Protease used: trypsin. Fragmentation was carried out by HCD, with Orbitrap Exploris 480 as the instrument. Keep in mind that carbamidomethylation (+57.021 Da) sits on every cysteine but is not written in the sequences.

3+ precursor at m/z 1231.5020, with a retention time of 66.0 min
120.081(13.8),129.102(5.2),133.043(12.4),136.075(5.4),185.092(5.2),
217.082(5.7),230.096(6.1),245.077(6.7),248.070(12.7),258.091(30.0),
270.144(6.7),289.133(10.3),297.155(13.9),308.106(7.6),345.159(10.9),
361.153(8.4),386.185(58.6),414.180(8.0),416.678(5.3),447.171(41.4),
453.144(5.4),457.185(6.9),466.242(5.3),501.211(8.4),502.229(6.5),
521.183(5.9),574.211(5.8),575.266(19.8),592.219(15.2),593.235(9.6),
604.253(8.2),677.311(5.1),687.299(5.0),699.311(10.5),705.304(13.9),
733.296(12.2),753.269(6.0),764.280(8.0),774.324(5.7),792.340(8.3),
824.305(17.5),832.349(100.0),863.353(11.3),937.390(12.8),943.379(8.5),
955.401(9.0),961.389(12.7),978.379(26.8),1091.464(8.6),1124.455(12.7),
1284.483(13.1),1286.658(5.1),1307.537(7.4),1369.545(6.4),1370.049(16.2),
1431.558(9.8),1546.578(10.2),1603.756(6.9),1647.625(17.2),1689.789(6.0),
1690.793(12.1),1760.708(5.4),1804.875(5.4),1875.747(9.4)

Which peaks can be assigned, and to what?
y4 447.171, y5 +K 575.266, y7 +PC 832.349, y7^2 416.678, y8 +E 961.389, y9 +Y 1124.455, y10 +C 1284.483, y11 +F 1431.558, y12 +D 1546.578, y13 +T 1647.625, y14 +I 1760.708, y15 +D 1875.747, y22^2 1369.545, b2 +SC 248.070, b3 +I 361.153, b4 +C 521.183, b5 +A 592.219, b6 +L 705.304, b7 +S 792.340, b8 +Y 955.401, y2-H2O 245.077, y8-H2O 943.379, b5-H2O 574.211, b6-H2O 687.299, b7-H2O 774.324, b8-H2O 937.390, a6 677.311, internal PS 185.092, internal TD 217.082, internal PC-CO 230.096, internal PC 258.091, internal CK 289.133, internal PAQ 297.155, internal CF 308.106, internal ICA 345.159, internal PCK 386.185, internal CYE 453.144, internal PAQC 457.185, internal PAQCF 604.253, internal PCKPSE 699.311, internal PAQCFC 764.280, immonium F 120.081, immonium C(cam) 133.043, immonium Y 136.075, y22^2+i 1370.049

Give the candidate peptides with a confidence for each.
SCICALSYPAQCFCVDITDFCYEPCKPSED, probability 99%

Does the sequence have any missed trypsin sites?
No site was missed.

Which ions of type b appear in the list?
b2, b3, b4, b5, b6, b7 and b8.